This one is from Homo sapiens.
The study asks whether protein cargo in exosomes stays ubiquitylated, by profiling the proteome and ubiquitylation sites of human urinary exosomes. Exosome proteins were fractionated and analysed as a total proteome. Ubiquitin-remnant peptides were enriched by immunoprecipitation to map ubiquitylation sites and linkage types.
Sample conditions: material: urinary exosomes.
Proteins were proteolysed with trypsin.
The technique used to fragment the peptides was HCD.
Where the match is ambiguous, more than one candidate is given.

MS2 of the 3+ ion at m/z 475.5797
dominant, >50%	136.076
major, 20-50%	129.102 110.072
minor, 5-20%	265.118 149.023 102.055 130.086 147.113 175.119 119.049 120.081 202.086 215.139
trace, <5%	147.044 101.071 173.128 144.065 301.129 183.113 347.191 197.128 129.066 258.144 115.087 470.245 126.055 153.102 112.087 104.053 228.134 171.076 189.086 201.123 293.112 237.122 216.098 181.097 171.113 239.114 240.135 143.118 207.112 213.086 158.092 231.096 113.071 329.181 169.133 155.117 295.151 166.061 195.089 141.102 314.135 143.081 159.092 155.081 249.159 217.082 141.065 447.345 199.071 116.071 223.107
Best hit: YELNTETVKAEK, 0.90
PTMs: none; Explained intensity: 48%; Bonds covered: 3 of 11
Peak labels: imm(E) (102.055); y1-H2O (129.102); y1-NH3 (130.086); imm(Y) (136.076); y1 (147.113); y2-H2O (258.144); a2 (265.118); b2 (293.112); y3-H2O (329.181); y3 (347.191)